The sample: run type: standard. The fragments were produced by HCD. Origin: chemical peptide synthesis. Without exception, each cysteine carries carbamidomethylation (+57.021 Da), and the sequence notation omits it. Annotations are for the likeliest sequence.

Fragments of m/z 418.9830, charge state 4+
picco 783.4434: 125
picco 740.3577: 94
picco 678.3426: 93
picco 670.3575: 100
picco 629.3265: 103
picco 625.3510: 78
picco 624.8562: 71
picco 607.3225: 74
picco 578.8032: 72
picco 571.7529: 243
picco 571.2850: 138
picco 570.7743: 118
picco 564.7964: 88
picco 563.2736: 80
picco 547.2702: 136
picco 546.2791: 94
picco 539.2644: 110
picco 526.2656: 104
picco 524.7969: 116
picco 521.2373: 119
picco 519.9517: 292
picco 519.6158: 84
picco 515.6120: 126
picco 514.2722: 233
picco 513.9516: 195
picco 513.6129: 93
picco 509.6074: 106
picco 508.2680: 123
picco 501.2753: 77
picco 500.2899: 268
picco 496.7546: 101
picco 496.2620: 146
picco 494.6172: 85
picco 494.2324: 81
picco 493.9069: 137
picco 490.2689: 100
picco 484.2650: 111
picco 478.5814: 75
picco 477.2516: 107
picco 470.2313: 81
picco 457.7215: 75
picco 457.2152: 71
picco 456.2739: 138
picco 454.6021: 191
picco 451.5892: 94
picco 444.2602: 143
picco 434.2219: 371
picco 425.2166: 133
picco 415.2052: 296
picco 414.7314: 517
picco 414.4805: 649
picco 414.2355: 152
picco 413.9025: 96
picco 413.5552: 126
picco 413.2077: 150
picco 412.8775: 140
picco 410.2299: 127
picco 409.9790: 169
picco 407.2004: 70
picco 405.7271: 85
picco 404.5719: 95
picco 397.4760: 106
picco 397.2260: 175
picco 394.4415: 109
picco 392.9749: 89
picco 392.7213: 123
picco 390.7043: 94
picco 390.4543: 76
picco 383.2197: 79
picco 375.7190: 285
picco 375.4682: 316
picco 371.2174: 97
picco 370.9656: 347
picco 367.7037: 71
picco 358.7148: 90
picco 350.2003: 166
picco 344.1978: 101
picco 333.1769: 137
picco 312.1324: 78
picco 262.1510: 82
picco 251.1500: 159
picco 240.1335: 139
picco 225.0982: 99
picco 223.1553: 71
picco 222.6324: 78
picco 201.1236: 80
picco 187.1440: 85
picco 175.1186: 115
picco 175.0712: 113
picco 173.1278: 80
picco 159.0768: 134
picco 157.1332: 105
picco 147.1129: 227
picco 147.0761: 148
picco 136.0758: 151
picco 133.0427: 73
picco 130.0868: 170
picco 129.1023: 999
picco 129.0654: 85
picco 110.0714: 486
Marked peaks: 110.0714 [H immonium]; 129.1023 [y1-H2O]; 130.0868 [y1-NH3]; 147.0761 [a2]; 147.1129 [y1]; 175.0712 [b2]; 312.1324 [b3]; 333.1769 [y3]; 350.2003 [y9³⁺]; 375.4682 [y13⁴⁺]; 375.7190 [y13⁴⁺+i]; 383.2197 [y10³⁺]; 397.2260 [y14⁴⁺]; 397.4760 [y14⁴⁺+i]; 407.2004 [b4-H2O]; 413.9025 [b11³⁺]; 414.4805 [prec-H2O⁴⁺]; 414.7314 [prec-NH3⁴⁺]; 425.2166 [b4]; 434.2219 [y4]; 454.6021 [y12³⁺]; 456.2739 [y8²⁺]; 500.2899 [y13³⁺]; 509.6074 [b14³⁺]; 524.7969 [y9²⁺]; 526.2656 [b5]; 571.2850 [y5]; 607.3225 [b6-H2O]; 624.8562 [y11²⁺]; 670.3575 [y6]; 783.4434 [y7]
Sequence: SSHLTVHKIVHTGEK
Certainty: very strong, 99%
Alternatives: none
PTMs: none
Chemical formula: C73H121N23O22
Calculated monoisotopic mass: 1671.9057 Da
Explained intensity: 45%
Backbone bonds with an ion: 13 of 14
Residues whose order the peaks leave open: G13-E14